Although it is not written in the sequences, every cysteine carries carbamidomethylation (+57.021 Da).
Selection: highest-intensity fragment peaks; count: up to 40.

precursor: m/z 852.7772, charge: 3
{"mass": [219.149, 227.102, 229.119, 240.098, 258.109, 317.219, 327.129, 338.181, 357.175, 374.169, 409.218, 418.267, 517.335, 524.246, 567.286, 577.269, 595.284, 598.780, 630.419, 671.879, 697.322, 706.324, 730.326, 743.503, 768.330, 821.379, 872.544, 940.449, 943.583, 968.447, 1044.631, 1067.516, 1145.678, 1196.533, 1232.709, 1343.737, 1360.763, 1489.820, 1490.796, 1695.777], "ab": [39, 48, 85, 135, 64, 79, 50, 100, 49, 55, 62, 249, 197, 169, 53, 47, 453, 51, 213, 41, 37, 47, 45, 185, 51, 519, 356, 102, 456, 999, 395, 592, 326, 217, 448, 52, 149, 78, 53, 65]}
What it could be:
* SIHADAPEFVEQSTTAEILVTGIK	99%
PTMs: none
Mass error: -0.8 ppm
Organism: Sordaria macrospora
Residues whose order the peaks leave open: S1-H3, P7-E8, G22-K24
Peak labels: 317.219 y3 | 418.267 y4 | 517.335 y5 | 630.419 y6 | 743.503 y7 | 872.544 y8 | 943.583 y9 | 1044.631 y10 | 1145.678 y11 | 1232.709 y12 | 1360.763 y13 | 1489.820 y14 | 338.181 b3 | 409.218 b4 | 524.246 b5 | 595.284 b6 | 821.379 b8 | 968.447 b9 | 1067.516 b10 | 598.780 b11++ | 706.324 b13++ | 1343.737 y13-NH3 | 671.879 y13-H2O++ | 577.269 b6-H2O | 697.322 b13-H2O++ | 567.286 a6 | 940.449 a9 | 227.102 internal PE | 229.119 internal VE | 240.098 internal EQ-H2O | 258.109 internal EQ | 357.175 internal VEQ | 374.169 internal PEF

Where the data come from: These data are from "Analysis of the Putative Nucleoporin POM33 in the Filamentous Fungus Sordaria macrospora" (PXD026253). Organism: Sordaria macrospora. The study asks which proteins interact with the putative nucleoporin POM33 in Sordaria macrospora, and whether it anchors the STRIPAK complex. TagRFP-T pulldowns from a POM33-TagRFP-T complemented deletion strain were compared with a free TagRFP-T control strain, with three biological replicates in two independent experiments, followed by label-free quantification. Sample details: material: mycelium; medium: biomalt maize medium (BMM), liquid; time: 3 days growth; extract: anti-TagRFP-T pulldown, in-gel tryptic digest. The proteins had been digested by trypsin. Measured on Q Exactive HF. Note that fragments of known charge are reported as if singly charged.